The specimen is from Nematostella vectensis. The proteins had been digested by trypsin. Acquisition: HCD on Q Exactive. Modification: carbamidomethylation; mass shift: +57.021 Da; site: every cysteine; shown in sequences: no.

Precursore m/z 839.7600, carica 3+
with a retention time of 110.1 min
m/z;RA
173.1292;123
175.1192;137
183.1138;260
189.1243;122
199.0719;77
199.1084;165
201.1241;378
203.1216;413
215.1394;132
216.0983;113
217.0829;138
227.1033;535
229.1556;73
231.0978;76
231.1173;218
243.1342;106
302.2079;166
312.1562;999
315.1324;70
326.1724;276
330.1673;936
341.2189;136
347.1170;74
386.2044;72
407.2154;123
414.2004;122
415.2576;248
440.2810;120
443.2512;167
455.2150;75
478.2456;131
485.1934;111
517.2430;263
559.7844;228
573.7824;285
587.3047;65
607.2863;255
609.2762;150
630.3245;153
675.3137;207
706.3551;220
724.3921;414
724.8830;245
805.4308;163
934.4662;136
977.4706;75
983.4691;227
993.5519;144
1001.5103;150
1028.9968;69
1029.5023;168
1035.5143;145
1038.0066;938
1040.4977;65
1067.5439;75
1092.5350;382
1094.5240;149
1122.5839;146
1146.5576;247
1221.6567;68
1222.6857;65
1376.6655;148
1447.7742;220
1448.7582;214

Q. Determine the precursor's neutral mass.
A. From (m/z − 1.00728) × 3 we get 2516.258 Da.

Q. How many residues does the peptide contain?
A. 22 residues.

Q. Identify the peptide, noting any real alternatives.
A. ISEIPEEEKEQIGTEVVEAMTR
Assignment confidence: almost certain

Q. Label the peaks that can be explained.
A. 173.13 a2+ | 175.12 y1+ | 183.11 b2-H2O+ | 199.07 int SE-H2O | 199.11 int PE-CO | 201.12 b2+ | 215.14 int EI-CO | 217.08 int SE | 227.10 int PE | 231.10 int TE | 243.13 int EI | 312.16 b3-H2O+ | 330.17 b3+ | 386.20 int KEQ | 415.26 a4+ | 443.25 b4+ | 478.25 y4+ | 607.29 y5+ | 706.36 y6+ | 805.43 y7+ | 934.47 y8+ | 1029.00 y18-H2O++ | 1029.50 y18-NH3++ | 1035.51 y9+ | 1038.01 y18++ | 1092.54 y10+